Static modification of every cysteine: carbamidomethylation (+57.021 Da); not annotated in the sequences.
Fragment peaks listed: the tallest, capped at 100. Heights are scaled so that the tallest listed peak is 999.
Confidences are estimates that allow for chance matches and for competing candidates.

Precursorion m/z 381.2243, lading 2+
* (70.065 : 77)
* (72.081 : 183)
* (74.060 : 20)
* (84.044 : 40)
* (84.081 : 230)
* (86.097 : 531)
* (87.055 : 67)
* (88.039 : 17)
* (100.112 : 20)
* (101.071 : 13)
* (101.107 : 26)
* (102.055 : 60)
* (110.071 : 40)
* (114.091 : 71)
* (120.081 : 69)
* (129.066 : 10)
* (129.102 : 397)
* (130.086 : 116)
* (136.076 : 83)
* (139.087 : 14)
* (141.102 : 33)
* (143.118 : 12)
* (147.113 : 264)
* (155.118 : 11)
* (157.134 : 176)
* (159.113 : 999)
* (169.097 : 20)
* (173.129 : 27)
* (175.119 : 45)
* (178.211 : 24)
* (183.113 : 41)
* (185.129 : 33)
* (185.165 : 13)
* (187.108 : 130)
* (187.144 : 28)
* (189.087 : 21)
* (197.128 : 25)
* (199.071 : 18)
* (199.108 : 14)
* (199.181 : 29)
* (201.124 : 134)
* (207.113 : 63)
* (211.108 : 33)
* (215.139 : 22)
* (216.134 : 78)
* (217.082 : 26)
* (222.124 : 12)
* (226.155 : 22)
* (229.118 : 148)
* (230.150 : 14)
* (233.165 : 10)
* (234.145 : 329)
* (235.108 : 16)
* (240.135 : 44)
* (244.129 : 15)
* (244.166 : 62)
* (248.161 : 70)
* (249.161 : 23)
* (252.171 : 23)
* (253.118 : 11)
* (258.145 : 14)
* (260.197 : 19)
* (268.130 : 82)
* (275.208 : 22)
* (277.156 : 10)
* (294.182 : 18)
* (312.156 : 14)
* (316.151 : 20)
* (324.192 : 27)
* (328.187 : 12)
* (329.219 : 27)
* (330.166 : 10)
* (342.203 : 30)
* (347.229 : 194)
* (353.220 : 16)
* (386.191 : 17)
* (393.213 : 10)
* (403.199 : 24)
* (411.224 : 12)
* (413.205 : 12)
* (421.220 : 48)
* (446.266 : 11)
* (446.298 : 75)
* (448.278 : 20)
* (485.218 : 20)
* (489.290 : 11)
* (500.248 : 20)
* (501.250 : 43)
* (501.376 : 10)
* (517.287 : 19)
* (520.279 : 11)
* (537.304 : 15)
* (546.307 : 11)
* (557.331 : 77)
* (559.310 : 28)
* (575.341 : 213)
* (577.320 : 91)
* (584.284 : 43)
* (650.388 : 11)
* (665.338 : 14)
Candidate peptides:
1. SLN(deam)VLSK (prob. 99%)
Error: +1.3 ppm; Backbone bonds with an ion: 5 of 6; Measured neutral mass: 760.434 Da
Fragment assignments: 147.113: y1 | 234.145: y2 | 347.229: y3 | 446.298: y4 | 201.124: b2 | 316.151: b3 | 129.102: y1-H2O | 130.086: y1-NH3 | 216.134: y2-H2O | 329.219: y3-H2O | 215.139: y4-NH3^2 | 183.113: b2-H2O | 173.129: a2 | 328.187: LN(deam)V internal | 72.081: imm. V | 84.081: imm. K-NH3 | 86.097: imm. L/I | 101.107: imm. K

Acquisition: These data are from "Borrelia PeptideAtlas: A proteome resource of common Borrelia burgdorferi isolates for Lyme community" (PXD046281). Species of origin: Borreliella burgdorferi. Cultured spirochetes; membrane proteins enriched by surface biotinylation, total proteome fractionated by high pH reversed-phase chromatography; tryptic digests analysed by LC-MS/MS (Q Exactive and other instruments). Conditions of this sample: run type: fraction series; strain: B31-5A4; extract: total proteome, high pH reversed-phase fractionation; fraction: fraction 9.